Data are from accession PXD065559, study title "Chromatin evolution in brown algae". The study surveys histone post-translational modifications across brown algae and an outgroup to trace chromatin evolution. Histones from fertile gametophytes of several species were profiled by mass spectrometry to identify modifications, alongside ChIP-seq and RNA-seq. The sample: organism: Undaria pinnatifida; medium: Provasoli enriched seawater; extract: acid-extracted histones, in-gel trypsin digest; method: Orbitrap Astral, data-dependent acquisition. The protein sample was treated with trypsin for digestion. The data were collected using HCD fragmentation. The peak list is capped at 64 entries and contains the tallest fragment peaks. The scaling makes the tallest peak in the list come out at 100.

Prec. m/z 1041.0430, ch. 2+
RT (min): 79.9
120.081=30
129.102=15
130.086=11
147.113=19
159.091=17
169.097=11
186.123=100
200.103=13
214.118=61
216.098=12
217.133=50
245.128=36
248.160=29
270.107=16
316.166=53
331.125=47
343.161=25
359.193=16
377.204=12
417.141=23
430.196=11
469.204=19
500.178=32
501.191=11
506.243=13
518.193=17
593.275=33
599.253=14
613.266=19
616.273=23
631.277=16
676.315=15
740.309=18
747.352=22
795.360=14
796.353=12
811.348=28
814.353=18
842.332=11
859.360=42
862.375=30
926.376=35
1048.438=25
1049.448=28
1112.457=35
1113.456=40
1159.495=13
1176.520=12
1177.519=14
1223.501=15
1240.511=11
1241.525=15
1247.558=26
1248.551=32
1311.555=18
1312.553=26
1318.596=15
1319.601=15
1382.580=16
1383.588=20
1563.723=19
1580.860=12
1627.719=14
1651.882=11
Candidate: TNDVAGDGTTTATVLAYAIVK - 0.65
Ion assignments: 147.113: y1; 1580.860: y16; 1651.882: y17; 216.098: b2; 331.125: b3; 430.196: b4; 129.102: y1-H2O; 130.086: y1-NH3